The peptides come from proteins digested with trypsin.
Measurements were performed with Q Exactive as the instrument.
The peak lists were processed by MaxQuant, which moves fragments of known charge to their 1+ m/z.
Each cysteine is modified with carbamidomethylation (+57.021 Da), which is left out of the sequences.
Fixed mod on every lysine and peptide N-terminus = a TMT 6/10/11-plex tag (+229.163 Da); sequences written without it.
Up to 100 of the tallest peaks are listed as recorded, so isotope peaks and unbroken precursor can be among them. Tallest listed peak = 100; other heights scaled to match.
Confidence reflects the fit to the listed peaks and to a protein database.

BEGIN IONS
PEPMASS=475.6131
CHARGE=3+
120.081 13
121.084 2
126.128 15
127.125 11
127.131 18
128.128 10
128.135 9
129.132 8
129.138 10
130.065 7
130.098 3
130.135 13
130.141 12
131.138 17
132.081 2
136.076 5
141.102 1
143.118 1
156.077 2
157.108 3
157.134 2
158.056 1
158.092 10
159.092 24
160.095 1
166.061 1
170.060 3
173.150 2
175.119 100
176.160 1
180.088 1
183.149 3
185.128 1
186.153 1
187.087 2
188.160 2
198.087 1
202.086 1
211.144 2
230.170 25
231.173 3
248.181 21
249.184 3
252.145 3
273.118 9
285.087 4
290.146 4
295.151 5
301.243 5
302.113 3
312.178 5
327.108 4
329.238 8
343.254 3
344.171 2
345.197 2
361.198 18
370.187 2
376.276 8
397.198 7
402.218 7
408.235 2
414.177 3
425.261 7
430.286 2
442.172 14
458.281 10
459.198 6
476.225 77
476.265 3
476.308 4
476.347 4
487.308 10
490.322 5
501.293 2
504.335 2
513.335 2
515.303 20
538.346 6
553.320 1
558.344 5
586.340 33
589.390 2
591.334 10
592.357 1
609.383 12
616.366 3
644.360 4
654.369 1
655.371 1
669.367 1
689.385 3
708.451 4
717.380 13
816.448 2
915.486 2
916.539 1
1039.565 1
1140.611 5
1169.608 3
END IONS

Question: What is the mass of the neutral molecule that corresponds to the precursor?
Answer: 1423.817 Da, i.e. (m/z − 1.00728) × 3.

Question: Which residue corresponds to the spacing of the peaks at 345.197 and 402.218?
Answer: The spacing of 57.021 matches glycine (G), whose residue mass is 57.021.

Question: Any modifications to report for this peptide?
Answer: No reportable modification.

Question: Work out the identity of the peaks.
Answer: 126.128 (tag reporter), 127.125 (tag reporter), 127.131 (tag reporter), 128.128 (tag reporter), 128.135 (tag reporter), 129.132 (tag reporter), 129.138 (tag reporter), 130.135 (tag reporter), 130.141 (tag reporter), 131.138 (tag reporter), 157.108 (y1-H2O), 157.134 (internal LA-CO), 158.092 (y1-NH3), 175.119 (y1), 185.128 (internal LA), 230.170 (intact tag), 231.173 (intact tag isotope), 295.151 (y2-NH3), 312.178 (y2), 345.197 (b1), 402.218 (b2), 408.235 (y3-NH3), 425.261 (y3), 487.308 (a3), 515.303 (b3), 538.346 (y4), 558.344 (a4), 586.340 (b4), 592.357 (y5-NH3), 609.383 (y5), 689.385 (a5), 708.451 (y6), 717.380 (b5), 816.448 (b6)

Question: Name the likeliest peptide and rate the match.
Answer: DGLAMVAIIHR
Match confidence: 0.99

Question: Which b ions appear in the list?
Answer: b1, b2, b3, b4, b5 and b6.